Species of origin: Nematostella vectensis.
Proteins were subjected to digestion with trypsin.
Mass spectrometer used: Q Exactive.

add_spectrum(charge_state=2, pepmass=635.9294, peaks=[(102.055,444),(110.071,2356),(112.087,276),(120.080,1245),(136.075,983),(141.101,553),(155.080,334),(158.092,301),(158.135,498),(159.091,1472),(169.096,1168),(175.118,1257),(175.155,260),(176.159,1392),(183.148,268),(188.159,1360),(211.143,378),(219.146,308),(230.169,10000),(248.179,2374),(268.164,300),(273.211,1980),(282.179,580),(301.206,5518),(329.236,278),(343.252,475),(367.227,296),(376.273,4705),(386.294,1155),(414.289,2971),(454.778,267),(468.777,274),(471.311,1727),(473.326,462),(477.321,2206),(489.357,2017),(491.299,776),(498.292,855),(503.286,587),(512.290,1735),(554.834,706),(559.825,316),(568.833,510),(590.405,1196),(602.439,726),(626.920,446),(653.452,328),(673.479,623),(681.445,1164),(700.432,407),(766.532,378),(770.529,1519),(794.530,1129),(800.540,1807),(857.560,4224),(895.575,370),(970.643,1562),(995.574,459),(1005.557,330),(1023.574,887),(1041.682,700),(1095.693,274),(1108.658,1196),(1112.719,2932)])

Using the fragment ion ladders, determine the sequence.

The 2+ precursor ion, m/z 635.9294, has neutral mass 1269.844 Da.

y ions in order from the C-terminus, measured from water plus a proton (19.018):
y1 376.273: +357.255 = K(+229.16)
y2 477.321: +101.048 = T
y3 590.405: +113.084 = L/I
y5 800.540: +210.135 = perhaps L/I + P (order unknown)
y6 857.560: +57.020 = G
y7 970.643: +113.083 = L/I
Last y ion to MH+: 300.21 = A with the terminal +229.16

The b series goes from the N-terminus, and its starting value is a proton (1.007):
b1 301.206: +300.199 = A with the terminal +229.16
b2 414.289: +113.083 = L/I
b3 471.311: +57.022 = G
b5 681.445: +210.134 = perhaps L/I + P (order unknown)
b6 794.530: +113.085 = L/I
b7 895.575: +101.045 = T
Whole peptide (MH+, less water) minus the last b ion: 357.27 = K(+229.16)

What the steps support is [+229.1629]-ALG(210.134 Da)LTK[+229.1629]; they leave the rest open. Any L could be I.

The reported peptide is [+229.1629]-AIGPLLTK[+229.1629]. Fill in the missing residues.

210.134: PL, 210.137 by calculation
Peptide mass: 1269.843 Da (calculated).

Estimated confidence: 99%
Peaks accounted for: 376.273 y1, 477.321 y2, 590.405 y3, 800.540 y5, 857.560 y6, 970.643 y7, 301.206 b1, 414.289 b2, 471.311 b3, 681.445 b5, 794.530 b6, 895.575 b7, 273.211 a1, 386.294 a2, 653.452 a5, 766.532 a6, 626.920 parent-H2O++, 268.164 int(IGP), 230.169 tag ion